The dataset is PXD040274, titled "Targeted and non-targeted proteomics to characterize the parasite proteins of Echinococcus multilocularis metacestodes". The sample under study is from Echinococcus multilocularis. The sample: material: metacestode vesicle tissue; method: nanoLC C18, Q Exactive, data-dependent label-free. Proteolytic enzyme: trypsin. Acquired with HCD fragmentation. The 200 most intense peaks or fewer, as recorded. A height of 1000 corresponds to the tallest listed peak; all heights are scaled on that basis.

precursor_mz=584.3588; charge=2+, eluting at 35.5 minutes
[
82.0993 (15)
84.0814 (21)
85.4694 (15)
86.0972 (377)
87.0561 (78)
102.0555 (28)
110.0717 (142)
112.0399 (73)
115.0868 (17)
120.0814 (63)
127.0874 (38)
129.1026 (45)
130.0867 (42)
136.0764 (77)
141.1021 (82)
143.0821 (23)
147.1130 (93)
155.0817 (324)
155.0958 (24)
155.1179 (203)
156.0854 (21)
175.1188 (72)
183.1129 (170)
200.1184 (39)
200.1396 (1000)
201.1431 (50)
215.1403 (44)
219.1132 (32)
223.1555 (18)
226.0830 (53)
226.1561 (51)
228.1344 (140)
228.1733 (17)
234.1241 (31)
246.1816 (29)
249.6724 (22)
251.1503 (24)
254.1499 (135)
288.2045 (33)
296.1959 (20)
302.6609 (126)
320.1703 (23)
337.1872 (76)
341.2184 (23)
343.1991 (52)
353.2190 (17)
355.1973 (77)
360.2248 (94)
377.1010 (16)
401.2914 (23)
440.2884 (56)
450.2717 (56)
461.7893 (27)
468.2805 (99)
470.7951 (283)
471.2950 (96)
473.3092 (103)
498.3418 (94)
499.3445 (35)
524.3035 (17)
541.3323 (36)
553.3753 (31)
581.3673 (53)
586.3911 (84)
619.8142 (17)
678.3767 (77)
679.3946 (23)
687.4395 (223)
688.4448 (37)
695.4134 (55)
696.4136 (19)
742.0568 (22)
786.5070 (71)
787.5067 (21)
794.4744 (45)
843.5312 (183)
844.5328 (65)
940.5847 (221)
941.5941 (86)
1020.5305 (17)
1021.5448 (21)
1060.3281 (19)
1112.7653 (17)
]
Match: NIPGVTLLNVK
Reliability: 0.99
Error: +0.6 ppm
Intensity explained: 69%
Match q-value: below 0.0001
From protein: Ribosomal protein l4 (EmuJ_000860300, A0A068YFM2)
Protein's organism: Echinococcus multilocularis
Matched peaks: 147.1130 (y1 +K) | 246.1816 (y2 +V) | 360.2248 (y3 +N) | 473.3092 (y4 +L) | 586.3911 (y5 +L) | 687.4395 (y6 +T) | 786.5070 (y7 +V) | 843.5312 (y8 +G) | 940.5847 (y9 +P) | 470.7951 (y9^2) | 228.1344 (b2 +NI) | 695.4134 (b7) | 129.1026 (y1-H2O) | 130.0867 (y1-NH3) | 228.1733 (y2-H2O) | 343.1991 (y3-NH3) | 461.7893 (y9-H2O^2) | 678.3767 (b7-NH3) | 87.0561 (a1) | 200.1396 (a2) | 127.0874 (internal PG-CO) | 155.0817 (internal PG) | 215.1403 (internal TL) | 254.1499 (internal PGV) | 341.2184 (internal LLN) | 355.1973 (internal PGVT) | 440.2884 (internal LLNV) | 468.2805 (internal PGVTL) | 581.3673 (internal PGVTLL) | 84.0814 (imm. K-NH3) | 86.0972 (imm. L/I) | 156.0854 (internal PG iso1) | 201.1431 (a2 iso1) | 471.2950 (y9^2 iso1) | 688.4448 (y6 iso1) | 696.4136 (b7 iso1) | 787.5067 (y7 iso1) | 844.5328 (y8 iso1) | 941.5941 (y9 iso1)